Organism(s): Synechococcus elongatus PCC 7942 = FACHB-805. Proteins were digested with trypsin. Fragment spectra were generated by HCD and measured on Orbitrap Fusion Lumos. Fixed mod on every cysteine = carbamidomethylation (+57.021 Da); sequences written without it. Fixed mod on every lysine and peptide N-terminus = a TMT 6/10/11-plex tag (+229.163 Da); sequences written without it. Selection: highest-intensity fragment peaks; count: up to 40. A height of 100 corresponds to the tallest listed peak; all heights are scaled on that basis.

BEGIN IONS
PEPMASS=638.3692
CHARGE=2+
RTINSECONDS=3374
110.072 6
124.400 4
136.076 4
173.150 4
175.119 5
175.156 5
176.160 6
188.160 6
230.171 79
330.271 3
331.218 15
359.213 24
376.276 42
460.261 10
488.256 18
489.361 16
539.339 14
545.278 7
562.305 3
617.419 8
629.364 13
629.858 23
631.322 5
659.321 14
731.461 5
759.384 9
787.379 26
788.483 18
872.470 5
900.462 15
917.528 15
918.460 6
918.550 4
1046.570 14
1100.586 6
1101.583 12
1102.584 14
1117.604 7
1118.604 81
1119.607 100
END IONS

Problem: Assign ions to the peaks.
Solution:
376.276 → y1 +K
489.361 → y2 +L
617.419 → y3 +Q
731.461 → y4 +N
788.483 → y5 +G
917.528 → y6 +E
359.213 → b1 +E
488.256 → b2 +E
545.278 → b3 +G
659.321 → b4 +N
787.379 → b5 +Q
900.462 → b6 +L
331.218 → a1
460.261 → a2
631.322 → a4
759.384 → a5
872.470 → a6
629.364 → precursor-H2O^2+
629.858 → precursor-NH3^2+
230.171 → cleaved tag

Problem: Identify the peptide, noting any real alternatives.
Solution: EEGNQLK
Chance of being right: 0.99

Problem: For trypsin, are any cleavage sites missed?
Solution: Zero missed sites.